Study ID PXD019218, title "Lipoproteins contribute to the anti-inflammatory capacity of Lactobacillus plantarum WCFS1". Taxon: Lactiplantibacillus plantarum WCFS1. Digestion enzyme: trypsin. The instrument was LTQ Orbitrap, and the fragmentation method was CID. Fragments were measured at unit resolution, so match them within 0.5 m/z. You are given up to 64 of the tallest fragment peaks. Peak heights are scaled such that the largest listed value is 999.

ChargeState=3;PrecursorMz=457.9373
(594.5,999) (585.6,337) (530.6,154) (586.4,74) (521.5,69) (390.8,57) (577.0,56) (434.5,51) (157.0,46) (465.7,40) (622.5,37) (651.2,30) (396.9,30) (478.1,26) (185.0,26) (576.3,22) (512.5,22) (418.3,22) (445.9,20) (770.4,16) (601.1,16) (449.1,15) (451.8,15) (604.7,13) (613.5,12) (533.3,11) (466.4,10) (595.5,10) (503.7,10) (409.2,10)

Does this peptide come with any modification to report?
No, none.

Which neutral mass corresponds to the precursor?
1370.790 Da, i.e. (m/z − 1.00728) × 3.

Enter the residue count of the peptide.
The peptide has 12 residues.

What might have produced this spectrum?
AIQELRKDGTLK
P(correct): 99%
Competing matches: none

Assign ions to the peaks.
b2 185.0
y10+++ 396.9
y4 418.3
y11+++ 434.5
y8++ 465.7
b8++ 478.1
y9-H2O++ 521.5
y9++ 530.6
y10-H2O++ 585.6
y10++ 594.5
y11++ 651.2

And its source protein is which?
Cystine ABC transporter, substrate binding protein (lp_3209, F9UTB5), residues 242 to 253.

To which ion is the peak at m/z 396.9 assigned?
For m/z 396.9, the assignment is y10+++: the last 10 residues (QELRKDGTLK), charge 3+.

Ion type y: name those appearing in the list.
y4, y8, y9, y10 and y11.